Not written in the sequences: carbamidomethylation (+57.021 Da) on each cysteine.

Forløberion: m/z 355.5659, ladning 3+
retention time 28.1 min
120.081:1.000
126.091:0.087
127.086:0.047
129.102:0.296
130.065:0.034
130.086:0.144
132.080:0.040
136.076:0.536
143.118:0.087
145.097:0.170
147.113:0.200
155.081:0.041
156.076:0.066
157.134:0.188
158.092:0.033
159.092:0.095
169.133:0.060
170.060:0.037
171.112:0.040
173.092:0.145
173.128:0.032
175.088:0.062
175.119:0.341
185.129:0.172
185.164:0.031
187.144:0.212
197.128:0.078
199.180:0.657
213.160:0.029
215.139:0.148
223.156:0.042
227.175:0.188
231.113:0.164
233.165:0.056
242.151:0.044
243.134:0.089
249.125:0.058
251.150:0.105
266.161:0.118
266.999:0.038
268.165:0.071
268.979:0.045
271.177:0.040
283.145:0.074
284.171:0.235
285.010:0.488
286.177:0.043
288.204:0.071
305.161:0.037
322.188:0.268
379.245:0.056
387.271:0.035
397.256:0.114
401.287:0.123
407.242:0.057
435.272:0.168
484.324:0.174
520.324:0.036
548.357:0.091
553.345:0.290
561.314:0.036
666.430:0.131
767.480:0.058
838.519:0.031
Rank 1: LLATLGVLHK (very high)
Share of listed intensity explained: 31%
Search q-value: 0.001
Precursor neutral mass: 1063.676 Da
Order not shown by the fragments: G6-V7
What each peak is: {"199.180": "a2", "129.102": "y1-H2O", "553.345": "y5", "284.171": "y2", "147.113": "y1", "227.175": "b2", "130.086": "y1-NH3", "666.430": "y6", "266.161": "y2-H2O", "397.256": "y3", "268.165": "internal LAT-H2O", "767.480": "y7", "407.242": "internal GVLH", "379.245": "y3-H2O", "286.177": "internal LAT", "838.519": "y8"}

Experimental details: Digestion protease: trypsin. Spectra were acquired by HCD fragmentation; the instrument was Q Exactive HF.